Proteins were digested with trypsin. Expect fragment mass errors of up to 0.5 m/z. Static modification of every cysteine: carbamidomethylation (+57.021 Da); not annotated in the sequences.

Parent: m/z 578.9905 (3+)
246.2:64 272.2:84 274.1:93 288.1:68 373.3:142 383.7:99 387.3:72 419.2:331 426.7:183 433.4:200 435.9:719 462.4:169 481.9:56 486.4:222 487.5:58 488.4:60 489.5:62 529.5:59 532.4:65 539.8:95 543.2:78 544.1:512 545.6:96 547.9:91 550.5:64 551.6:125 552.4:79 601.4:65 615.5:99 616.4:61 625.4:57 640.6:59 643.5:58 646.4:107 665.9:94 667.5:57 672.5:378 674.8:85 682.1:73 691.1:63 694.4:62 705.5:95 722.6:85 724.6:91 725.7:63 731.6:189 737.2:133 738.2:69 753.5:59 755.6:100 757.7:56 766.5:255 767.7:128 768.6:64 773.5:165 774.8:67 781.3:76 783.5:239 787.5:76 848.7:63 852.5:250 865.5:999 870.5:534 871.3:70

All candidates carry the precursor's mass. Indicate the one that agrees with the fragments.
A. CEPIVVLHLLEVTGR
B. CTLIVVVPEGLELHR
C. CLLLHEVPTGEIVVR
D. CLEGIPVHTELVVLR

CLLLHEVPTGEIVVR, choice C. Matched b and y ion counts: 5 for A, 6 for B, 21 for C and 10 for D.

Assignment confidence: very high, 99%
Peak annotations: 246.2 (a2), 274.1 (b2 or y2), 373.3 (y3), 383.7 (b6^2), 433.4 (b7^2), 435.9 (y8^2), 481.9 (b8^2), 486.4 (y4), 487.5 (y4 iso1), 532.4 (b9^2), 615.5 (y5), 625.4 (b11^2), 665.9 (y12-18^2), 672.5 (y6), 682.1 (b12^2), 722.6 (b13-18^2 or y13-18^2), 731.6 (b13^2 or y13^2), 766.5 (b6), 773.5 (y7), 852.5 (y8-18), 865.5 (b7), 870.5 (y8)